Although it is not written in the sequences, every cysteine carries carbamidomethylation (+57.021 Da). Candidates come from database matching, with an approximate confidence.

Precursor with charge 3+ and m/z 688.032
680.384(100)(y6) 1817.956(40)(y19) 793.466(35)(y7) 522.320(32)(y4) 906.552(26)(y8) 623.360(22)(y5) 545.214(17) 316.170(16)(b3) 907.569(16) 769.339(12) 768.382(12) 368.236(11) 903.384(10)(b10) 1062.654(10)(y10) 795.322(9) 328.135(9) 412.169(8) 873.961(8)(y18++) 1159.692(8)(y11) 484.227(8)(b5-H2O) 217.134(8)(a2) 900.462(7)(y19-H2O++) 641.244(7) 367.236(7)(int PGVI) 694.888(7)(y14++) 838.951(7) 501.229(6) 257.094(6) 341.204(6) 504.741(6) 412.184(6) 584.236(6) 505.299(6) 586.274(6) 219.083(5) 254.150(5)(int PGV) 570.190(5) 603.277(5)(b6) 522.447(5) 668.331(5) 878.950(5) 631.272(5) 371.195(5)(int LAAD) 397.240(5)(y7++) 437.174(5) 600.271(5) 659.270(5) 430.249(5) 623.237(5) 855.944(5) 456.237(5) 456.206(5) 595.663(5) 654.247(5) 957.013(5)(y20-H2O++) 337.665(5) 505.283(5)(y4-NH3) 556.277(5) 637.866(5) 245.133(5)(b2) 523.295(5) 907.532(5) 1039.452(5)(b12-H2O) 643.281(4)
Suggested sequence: MLAADTADGGPGVIIGTPLHR - confident, 99%
Formula: C89H148N26O28S; Monoisotopic mass: 2061.0677 Da; Intensity explained: 59%; Bond coverage: 11 of 20; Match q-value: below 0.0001; Measured neutral mass: 2061.074 Da; Residues the ladder does not order: M1-L2, A4-T6, D8-G10, G12-V13, P18-R21

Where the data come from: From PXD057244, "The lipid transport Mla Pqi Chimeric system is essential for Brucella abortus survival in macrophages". The material is from Brucella abortus. Experimental condition: material: cell lysate; extract: Strep-tag affinity pull-down of MpcA (MagStrep XT beads). For digestion, trypsin was used. Recorded on timsTOF Pro.